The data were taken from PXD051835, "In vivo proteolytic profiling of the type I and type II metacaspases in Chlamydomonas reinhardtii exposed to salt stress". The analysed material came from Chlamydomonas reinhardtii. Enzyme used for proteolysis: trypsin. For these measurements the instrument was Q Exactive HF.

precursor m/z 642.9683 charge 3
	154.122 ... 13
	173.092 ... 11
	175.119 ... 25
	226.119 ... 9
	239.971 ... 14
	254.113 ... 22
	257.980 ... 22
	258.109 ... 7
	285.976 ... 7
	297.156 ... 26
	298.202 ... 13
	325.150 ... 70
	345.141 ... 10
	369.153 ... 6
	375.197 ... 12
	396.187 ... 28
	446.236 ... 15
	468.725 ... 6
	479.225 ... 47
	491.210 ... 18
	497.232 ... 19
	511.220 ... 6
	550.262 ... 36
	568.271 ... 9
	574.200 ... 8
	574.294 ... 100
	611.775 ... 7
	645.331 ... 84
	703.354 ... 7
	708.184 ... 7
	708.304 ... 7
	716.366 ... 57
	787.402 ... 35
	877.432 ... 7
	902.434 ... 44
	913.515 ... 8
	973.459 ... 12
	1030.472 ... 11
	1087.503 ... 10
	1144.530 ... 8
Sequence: (pyro)-QAAAATAAGSGGGADAAAGAAAER
Confidence: secure
Mods: cyclisation to pyroglutamate on the N-terminus | Elemental formula: C76H123N27O32 | Calculated mass: 1925.8827 Da | Mass error: +0.2 ppm | Explained intensity: 81% | Backbone bonds with an ion: 17 of 23 | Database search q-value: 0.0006 | Neutral mass: 1925.883 Da
Peak labels: int AT 173.092; y1 175.119; a3 226.119; b3 254.113; int ADA 258.109; a4 297.156; b4 325.150; y3 375.197; b5 396.187; y4 446.236; b6-H2O 479.225; b6 497.232; b7-H2O 550.262; b7 568.271; y6 574.294; y7 645.331; y8 716.366; y9 787.402; y10 902.434; y11 973.459; y12 1030.472; y13 1087.503; y14 1144.530